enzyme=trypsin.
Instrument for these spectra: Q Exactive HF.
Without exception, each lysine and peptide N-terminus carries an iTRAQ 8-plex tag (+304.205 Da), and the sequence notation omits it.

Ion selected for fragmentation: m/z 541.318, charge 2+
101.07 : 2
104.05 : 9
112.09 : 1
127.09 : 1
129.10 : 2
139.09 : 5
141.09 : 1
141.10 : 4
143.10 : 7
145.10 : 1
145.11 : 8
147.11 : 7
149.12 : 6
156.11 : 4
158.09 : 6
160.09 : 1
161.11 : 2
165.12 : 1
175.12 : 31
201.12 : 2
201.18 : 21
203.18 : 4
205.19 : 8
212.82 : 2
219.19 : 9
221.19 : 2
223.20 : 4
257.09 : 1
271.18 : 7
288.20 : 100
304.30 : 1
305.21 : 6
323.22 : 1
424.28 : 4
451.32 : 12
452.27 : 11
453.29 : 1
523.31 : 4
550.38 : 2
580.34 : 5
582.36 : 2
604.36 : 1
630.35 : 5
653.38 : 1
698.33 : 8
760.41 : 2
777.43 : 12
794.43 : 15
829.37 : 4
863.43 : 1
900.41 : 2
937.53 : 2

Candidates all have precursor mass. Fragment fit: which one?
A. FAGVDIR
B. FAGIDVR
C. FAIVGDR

Result: A, FAGVDIR.

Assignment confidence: probable
Identified fragments: 112.09: R-NH3 immonium, 158.09: y1-NH3, 175.12: y1, 271.18: y2-NH3, 288.20: y2, 305.21: intact tag, 424.28: a1, 452.27: b1, 523.31: b2, 580.34: b3, 630.35: y6, 794.43: b5